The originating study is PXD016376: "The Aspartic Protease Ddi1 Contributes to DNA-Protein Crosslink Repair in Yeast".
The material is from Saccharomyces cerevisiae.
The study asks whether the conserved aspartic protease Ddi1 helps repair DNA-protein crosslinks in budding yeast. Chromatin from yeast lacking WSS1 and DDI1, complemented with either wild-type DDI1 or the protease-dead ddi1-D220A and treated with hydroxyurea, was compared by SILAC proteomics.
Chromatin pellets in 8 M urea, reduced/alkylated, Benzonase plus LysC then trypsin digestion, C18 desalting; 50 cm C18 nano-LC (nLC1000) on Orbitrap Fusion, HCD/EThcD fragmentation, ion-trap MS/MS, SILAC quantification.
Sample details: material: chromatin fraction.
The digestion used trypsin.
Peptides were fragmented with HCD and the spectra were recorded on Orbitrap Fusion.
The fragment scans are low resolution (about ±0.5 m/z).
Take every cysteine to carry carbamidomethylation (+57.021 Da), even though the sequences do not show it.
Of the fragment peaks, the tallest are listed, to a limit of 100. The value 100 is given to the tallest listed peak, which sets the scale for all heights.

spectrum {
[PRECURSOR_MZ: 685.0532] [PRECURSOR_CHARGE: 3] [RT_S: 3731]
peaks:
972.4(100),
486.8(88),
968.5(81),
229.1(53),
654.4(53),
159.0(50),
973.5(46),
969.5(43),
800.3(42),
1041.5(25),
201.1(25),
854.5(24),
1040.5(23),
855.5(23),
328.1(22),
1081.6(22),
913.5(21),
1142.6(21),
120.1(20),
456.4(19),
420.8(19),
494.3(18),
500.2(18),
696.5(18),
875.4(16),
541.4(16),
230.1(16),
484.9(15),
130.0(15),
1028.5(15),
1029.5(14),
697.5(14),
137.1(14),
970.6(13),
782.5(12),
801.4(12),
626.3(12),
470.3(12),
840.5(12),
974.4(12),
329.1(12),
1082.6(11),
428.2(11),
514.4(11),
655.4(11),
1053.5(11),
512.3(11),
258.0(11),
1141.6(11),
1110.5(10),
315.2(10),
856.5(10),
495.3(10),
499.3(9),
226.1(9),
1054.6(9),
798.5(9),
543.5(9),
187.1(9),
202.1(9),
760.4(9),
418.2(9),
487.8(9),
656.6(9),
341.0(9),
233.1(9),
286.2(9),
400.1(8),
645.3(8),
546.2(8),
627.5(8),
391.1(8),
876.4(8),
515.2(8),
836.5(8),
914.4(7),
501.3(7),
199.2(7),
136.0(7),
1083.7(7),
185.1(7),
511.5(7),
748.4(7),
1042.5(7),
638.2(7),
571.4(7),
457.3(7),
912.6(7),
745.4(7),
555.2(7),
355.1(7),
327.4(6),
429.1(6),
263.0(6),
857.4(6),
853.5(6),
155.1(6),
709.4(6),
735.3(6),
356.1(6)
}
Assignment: EKPCNILLIFGKWGHLK
Estimated probability: 0.75
Alternatives: anything else (prob. 0.25)
Observed mass: 2052.138 Da
Peak assignments:
120.1,Imm-F
159.0,Imm-W
199.2,y3^2
258.0,b2 or b4^2
315.2,b5^2
355.1,b3
428.2,b7^2
484.9,b8^2
486.8,y8^2
541.4,b9^2
543.5,y9^2
656.6,y11^2
800.3,b13^2
968.5,b8
969.5,b8 isotope
972.4,y8
973.5,y8 isotope
1081.6,b9
1082.6,b9 isotope